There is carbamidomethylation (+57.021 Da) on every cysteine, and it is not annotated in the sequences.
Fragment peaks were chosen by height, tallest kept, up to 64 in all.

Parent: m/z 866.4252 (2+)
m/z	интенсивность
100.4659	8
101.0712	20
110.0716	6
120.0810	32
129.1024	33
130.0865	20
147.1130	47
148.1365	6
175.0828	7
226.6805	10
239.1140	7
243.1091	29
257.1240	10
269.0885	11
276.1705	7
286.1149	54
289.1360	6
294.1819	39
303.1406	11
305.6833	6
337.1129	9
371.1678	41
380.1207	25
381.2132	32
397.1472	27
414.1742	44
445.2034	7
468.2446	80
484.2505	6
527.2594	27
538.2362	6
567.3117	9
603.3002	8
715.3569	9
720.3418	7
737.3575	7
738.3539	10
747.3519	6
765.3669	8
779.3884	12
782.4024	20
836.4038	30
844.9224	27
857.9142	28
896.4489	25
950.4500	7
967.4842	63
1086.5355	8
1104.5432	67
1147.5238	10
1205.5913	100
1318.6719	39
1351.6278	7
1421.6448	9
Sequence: (carb)-NQQITHANNTVSSFK
P(correct): 90%
Modifications: carbamylation on the N-terminus | Theoretical neutral mass: 1730.8336 Da | Precursor error: +1.3 ppm | Bond coverage: 12 of 14 | Protein match: Heat shock protein 105 kDa (Hsph1, Q61699) | Taxon: Mus musculus
Ions assigned:
  147.1130 y1
  294.1819 y2
  381.2132 y3
  468.2446 y4
  567.3117 y5
  782.4024 y7
  896.4489 y8
  967.4842 y9
  484.2505 y9^2
  1104.5432 y10
  1205.5913 y11
  603.3002 y11^2
  1318.6719 y12
  286.1149 b2
  414.1742 b3
  527.2594 b4
  765.3669 b6
  836.4038 b7
  950.4500 b8
  1351.6278 b12
  129.1024 y1-H2O
  130.0865 y1-NH3
  276.1705 y2-H2O
  1086.5355 y10-H2O
  715.3569 y13-NH3^2
  779.3884 y14-NH3^2
  269.0885 b2-NH3
  397.1472 b3-NH3
  747.3519 b6-H2O
  1147.5238 b10-H2O
  1421.6448 b13-NH3
  857.9142 precursor-NH3^2
  239.1140 int(TH)
  257.1240 int(QQ)
  101.0712 Q immonium
  110.0716 H immonium
  120.0810 F immonium

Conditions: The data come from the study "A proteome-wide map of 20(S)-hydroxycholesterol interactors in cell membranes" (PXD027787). The origin of the sample is Mus musculus. The sample: strain: NIH3T3; material: cell lysate; extract: biotinylated 20(S)-hydroxycholesterol probe pulldown. The proteins underwent trypsin digestion. Fragmentation used: HCD.